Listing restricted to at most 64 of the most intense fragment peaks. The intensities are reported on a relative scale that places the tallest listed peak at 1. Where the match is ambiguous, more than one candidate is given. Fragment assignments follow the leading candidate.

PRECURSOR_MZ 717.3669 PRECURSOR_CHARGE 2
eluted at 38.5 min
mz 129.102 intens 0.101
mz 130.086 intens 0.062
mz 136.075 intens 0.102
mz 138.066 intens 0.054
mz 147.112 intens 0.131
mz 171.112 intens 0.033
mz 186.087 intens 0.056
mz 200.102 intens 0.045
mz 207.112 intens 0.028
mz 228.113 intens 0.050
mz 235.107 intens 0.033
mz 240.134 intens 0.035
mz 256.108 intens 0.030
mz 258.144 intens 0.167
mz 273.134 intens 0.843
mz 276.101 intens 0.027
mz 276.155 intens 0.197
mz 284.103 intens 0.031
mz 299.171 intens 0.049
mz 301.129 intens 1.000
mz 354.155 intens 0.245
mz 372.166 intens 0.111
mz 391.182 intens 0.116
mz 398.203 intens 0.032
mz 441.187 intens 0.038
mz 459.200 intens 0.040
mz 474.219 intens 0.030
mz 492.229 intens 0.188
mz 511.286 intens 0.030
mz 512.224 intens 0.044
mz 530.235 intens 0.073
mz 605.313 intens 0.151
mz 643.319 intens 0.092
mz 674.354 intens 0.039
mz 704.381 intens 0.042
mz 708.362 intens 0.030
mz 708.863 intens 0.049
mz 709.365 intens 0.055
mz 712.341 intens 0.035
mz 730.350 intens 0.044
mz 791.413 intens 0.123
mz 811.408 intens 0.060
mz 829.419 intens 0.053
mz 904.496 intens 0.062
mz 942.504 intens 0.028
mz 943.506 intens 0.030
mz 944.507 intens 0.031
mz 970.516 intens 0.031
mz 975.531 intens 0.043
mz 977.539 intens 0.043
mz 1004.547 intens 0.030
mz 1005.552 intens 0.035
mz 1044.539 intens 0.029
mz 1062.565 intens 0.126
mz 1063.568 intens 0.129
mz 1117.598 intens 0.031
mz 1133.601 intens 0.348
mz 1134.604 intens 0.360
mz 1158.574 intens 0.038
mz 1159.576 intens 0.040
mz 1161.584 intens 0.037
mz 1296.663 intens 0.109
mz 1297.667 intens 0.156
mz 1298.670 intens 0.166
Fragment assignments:
mz,ion
129.102,y1-H2O
130.086,y1-NH3
136.075,imm. Y
147.112,y1
207.112,internal YA-CO
235.107,internal YA
258.144,y2-H2O
273.134,a2
276.155,y2
301.129,b2
354.155,b3-H2O
372.166,b3
391.182,y3
441.187,b4-H2O
459.200,b4
474.219,y4-H2O
492.229,y4
512.224,b5-H2O
530.235,b5
605.313,y5
643.319,b6
704.381,y6
708.362,p-H2O^2
708.863,p-H2O^2 iso1
709.365,p-H2O^2 iso2
712.341,b7-H2O
730.350,b7
791.413,y7
811.408,b8-H2O
829.419,b8
904.496,y8
942.504,b9
943.506,b9 iso1
944.507,b9 iso2
975.531,y9
1062.565,y10
1063.568,y10 iso1
1133.601,y11
1134.604,y11 iso1
1158.574,b11
1159.576,b11 iso1
1296.663,y12
1297.667,y12 iso1
1298.670,y12 iso2
Likeliest peptide: HYASAISVLTDEK
Estimated probability: 0.99
Modifications: none
Formula: C63H100N16O22
Calculated mass: 1432.7198 Da
Intensity explained: 89%
From protein: Tryptophan biosynthesis protein TrpCF (trpC, Q8X7B7)
Residues: 80-92
Species: Escherichia coli
Neutral mass: 1432.719 Da
Stretches of unproven order: none

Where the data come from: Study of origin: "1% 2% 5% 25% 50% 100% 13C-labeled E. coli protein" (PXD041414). Sample source (organism): Escherichia coli. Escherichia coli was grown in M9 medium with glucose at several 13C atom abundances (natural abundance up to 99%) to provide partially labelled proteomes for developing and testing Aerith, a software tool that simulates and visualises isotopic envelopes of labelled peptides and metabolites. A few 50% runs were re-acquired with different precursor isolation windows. Sample details: material: cells; medium: M9 minimal medium with glucose; extract: TCA-acetone protein extract, FASP tryptic digest; treatment: 13C-glucose labelling; dose: 5% 13C atom abundance. Proteolytic enzyme: trypsin. Mass spectrometer Orbitrap Fusion, fragmentation HCD.